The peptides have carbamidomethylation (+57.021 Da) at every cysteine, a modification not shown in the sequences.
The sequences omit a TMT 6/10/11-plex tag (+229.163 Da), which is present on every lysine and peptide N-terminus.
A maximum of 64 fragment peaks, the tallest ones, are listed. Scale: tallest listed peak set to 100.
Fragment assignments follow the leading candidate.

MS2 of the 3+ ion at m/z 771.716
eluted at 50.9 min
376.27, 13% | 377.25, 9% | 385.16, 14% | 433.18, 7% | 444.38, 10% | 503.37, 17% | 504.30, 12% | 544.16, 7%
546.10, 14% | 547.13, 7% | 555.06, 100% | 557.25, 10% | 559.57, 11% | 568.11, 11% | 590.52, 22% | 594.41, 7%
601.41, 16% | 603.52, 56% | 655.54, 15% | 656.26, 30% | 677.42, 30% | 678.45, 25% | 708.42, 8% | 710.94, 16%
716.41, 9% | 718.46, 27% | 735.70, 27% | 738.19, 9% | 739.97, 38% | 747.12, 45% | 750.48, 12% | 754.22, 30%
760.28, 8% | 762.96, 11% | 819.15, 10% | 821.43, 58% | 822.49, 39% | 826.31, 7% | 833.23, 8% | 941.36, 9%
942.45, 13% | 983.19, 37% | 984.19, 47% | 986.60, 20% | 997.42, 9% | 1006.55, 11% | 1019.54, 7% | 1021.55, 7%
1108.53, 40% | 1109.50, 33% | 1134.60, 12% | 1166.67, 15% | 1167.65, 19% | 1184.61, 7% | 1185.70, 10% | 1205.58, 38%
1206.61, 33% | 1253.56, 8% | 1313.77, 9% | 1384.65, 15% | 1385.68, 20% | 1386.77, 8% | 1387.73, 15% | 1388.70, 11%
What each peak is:
ion	m/z
y1	376.27
y2	433.18
y4	677.42
y8	1108.53
y8^2+	555.06
y9^2+	590.52
y12^2+	747.12
y14^2+	826.31
b5	750.48
b6	821.43
b9	1134.60
b9^2+	568.11
b10	1205.58
b10^2+	603.52
b14^2+	819.15
b16^2+	941.36
b10-H2O^2+	594.41
b6 iso1	822.49
y8 iso1	1109.50
b10 iso1	1206.61
Potential peptides: {"SM(+15.99)AQSAPSEAPSCSPFGK": 0.80, "another sequence or form": 0.20}
Measured neutral mass: 2312.126 Da

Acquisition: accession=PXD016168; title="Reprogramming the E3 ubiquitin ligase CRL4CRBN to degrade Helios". The sample analysed here came from Homo sapiens. Experimental condition: run type: fraction series; strain: Jurkat; material: cells; health: T-cell acute lymphoblastic leukemia cell line; time: 4 hours; tmt channels: vehicle (DMSO) x3, ALV1 1 µM, ALV2 1 µM; fraction: 3. Protein digestion was performed with trypsin. The measurements used Orbitrap Fusion Lumos as the mass spectrometer and CID for fragmentation. Low-resolution MS/MS; allow 0.5 m/z on fragment masses.